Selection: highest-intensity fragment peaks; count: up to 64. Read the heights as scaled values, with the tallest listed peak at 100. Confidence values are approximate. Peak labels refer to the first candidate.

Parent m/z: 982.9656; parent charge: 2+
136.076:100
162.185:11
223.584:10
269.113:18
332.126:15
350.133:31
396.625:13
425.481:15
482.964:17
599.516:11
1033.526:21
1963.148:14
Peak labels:
269.113 y2
1033.526 b9
332.126 internal FSD-H2O
350.133 internal FSD
136.076 immonium Y
Rank 1: LRDDLASYVNSIFSDYS
Conf.: 60%
Other possibilities: nothing close
Measured neutral mass: 1963.917 Da

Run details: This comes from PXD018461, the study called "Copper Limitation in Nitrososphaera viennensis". Biological source: Nitrososphaera viennensis EN76. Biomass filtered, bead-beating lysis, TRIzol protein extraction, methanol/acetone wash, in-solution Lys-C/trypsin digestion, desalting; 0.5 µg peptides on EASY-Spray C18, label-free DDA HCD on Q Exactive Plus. The sample: strain: EN76; material: cells; treatment: copper limitation (TETA chelator); time: 13 days; extract: TRIzol protein extract. Proteins were digested with trypsin. Instrument: Q Exactive Plus. Charge deconvolution was applied to those fragments whose charge was readable.